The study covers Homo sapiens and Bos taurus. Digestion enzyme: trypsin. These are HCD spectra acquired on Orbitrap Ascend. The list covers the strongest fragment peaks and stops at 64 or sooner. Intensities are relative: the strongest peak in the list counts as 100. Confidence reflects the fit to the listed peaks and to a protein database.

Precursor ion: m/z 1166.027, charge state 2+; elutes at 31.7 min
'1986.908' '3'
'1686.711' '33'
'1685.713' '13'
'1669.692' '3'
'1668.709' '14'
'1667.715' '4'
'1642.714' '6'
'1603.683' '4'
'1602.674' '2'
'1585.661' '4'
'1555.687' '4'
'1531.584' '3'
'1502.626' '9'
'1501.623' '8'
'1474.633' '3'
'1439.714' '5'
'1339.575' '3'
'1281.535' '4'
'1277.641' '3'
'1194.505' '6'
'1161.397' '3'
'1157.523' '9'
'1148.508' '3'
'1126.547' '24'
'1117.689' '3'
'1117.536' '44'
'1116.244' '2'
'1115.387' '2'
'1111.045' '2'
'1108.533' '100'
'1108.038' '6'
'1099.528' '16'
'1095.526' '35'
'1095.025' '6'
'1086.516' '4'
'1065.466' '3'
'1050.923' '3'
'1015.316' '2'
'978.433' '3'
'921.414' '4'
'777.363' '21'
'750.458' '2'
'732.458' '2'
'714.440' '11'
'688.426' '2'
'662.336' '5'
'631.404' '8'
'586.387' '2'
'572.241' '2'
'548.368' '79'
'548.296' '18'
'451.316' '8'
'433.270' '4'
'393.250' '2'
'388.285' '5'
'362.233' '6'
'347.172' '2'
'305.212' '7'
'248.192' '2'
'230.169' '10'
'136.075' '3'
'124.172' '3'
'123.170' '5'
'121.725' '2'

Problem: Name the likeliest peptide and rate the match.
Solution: [+304.2071]-GADNDGSGSESGYTT[+79.9663]PK[+304.2071], probability 99%

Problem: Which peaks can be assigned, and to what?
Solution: y1 at 451.316, y2 at 548.368, b1 at 362.233, b2 at 433.270, b3 at 548.296, b4 at 662.336, b5 at 777.363, b7 at 921.414, b8 at 978.433, b9 at 1065.466, b10 at 1194.505, b11 at 1281.535, b13 at 1501.623, b14 at 1602.674, y3-H3PO4 at 631.404, y4-H3PO4 at 732.458, b15-H3PO4 at 1685.713, parent-NH3(2+) at 1157.523, immonium Y at 136.075, intact tag at 305.212, b13 isotope at 1502.626, b14 isotope at 1603.683

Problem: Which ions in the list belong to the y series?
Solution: y1 and y2.

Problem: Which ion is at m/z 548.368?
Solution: Ion: y2. m/z: 548.368. Corresponds to the last 2 residues (PK), charge 1+.

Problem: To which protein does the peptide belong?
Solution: FMR1-interacting protein NUFIP2 (NUFIP2, Q7Z417, Homo sapiens), residues 206 to 222; the same sequence is also encoded elsewhere (other genes: 1).

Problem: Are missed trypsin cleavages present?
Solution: It has none.